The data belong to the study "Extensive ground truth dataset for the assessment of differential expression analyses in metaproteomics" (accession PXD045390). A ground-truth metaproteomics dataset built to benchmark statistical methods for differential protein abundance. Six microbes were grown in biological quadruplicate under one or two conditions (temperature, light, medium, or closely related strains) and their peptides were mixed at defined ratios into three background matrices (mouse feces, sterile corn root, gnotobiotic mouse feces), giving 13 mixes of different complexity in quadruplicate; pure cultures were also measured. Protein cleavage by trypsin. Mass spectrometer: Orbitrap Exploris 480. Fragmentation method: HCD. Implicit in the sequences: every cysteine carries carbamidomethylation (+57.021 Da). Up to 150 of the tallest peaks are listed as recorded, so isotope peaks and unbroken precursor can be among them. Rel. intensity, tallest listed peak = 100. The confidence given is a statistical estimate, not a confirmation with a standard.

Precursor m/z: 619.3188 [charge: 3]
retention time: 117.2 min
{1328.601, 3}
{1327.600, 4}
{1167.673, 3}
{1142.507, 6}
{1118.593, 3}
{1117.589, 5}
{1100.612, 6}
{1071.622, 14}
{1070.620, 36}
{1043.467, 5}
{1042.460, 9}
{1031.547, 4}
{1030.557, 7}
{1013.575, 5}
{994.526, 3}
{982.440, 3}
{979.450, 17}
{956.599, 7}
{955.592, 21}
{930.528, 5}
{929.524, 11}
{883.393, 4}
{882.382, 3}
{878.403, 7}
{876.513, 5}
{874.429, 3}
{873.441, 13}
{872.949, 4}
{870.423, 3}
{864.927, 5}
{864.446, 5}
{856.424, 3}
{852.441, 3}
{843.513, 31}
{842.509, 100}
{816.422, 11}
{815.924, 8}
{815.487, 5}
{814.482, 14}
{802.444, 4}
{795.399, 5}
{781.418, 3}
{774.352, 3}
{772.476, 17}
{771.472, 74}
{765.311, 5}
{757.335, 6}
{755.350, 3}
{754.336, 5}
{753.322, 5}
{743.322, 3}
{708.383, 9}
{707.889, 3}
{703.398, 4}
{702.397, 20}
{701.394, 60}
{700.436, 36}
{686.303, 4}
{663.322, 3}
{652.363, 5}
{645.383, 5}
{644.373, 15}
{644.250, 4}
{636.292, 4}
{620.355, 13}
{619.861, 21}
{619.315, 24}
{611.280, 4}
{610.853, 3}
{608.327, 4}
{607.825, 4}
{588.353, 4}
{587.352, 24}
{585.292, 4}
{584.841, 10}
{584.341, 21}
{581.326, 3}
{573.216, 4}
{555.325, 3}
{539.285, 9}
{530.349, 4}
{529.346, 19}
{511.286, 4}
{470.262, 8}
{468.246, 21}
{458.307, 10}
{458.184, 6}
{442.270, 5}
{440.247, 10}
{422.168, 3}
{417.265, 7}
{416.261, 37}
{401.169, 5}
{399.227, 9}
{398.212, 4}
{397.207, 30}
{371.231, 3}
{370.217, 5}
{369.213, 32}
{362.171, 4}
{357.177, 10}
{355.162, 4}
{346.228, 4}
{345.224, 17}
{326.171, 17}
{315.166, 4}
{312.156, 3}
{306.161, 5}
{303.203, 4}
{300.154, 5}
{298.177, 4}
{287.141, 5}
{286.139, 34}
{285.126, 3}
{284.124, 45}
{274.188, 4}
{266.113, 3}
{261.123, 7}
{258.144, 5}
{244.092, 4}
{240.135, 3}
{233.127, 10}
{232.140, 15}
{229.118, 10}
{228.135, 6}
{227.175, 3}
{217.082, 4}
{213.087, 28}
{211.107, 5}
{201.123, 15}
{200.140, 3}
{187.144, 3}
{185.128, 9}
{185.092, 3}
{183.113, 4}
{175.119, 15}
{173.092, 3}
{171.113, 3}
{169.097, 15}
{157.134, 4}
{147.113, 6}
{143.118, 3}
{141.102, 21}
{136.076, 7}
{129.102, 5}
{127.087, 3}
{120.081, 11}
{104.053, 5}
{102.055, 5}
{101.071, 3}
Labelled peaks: {"175.119": "y1", "232.140": "y2", "244.092": "ADG internal", "258.144": "a3", "286.139": "b3", "287.141": "b3 isotope", "300.154": "LAD internal", "345.224": "y3", "346.228": "y3 isotope", "357.177": "LADG internal", "371.231": "a4", "399.227": "b4", "401.169": "PSTD internal", "416.261": "y4", "417.265": "y4 isotope", "442.270": "a5", "470.262": "b5", "529.346": "y5", "530.349": "y5 isotope", "585.292": "b6", "607.825": "y12^2+", "608.327": "y12^2+ isotope", "619.315": "p^3+", "644.373": "y6", "701.394": "y7", "702.397": "y7 isotope", "703.398": "y7 2nd isotope", "814.482": "y8", "815.487": "y8 isotope", "1030.557": "y10", "1042.460": "b11", "1043.467": "b11 isotope", "1117.589": "y11", "1118.593": "y11 isotope", "1327.600": "b14", "1328.601": "b14 isotope"}
Possible identities:
  GDILADGPSTDLGDLALGR (confidence 0.99)
Mods: none | Chemical formula: C78H130N22O30 | Precursor mass error: +1.2 ppm | Intensity explained: 27% | Backbone bonds with an ion: 15 of 18 | Observed mass: 1854.935 Da | Order taken from the database: G1-I3, T10-D11
Probable co-eluting peptide: APDIAALEALVR/2 at m/z 619.86, with b2 169.097, y2 274.188, b3 284.124, b4 397.207, y4 458.307, b5 468.246, b6 539.285, y5 587.352, b7 652.363, y6 700.436, y7 771.472, y8 842.509, b9 852.441, y9 955.592, y10 1070.620, y11 1167.673